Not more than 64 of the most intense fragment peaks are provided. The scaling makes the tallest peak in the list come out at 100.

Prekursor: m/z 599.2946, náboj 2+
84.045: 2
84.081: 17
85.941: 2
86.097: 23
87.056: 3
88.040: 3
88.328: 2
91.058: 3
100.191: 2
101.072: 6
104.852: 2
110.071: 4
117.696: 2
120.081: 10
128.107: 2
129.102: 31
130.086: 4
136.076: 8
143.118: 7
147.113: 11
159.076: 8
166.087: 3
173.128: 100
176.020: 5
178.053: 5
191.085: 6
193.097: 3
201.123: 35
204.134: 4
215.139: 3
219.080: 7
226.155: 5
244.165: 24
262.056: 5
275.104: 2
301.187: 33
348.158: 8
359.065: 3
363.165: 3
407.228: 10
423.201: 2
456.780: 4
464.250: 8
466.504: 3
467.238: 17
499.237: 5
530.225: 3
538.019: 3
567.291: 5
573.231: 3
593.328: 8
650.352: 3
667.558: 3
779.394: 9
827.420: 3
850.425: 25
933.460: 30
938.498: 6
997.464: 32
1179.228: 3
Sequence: TVM(+15.99)AE(+57.02)SVYPK
Assignment confidence: favoured
Ions assigned:
m/z 84.08: Imm-K-NH3
m/z 129.10: y1-H2O
m/z 130.09: y1-NH3
m/z 136.08: Imm-Y
m/z 147.11: y1
m/z 173.13: a2
m/z 191.09: internal M(+15.99)A-CO
m/z 201.12: b2
m/z 219.08: internal M(+15.99)A
m/z 226.16: y2-H2O
m/z 244.17: y2
m/z 348.16: b3
m/z 407.23: y3
m/z 467.24: y8-CH4SO++
m/z 499.24: y8++
m/z 567.29: p-CH4SO++
m/z 593.33: y5
m/z 779.39: y6
m/z 850.43: y7
m/z 933.46: y8-CH4SO
m/z 997.46: y8

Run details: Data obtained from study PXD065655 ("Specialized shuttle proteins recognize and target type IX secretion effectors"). Organism(s): Flavobacterium johnsoniae. The sample: strain: CJ1827 (streptomycin-resistant derivative of ATCC 17061); material: cell lysate; medium: Casitone Yeast Extract (CYE); extract: anti-GFP co-immunoprecipitation after DSSO cross-linking. Digested with trypsin. Run on Q Exactive Plus. The software merged each recognised isotope cluster into one peak at charge 1.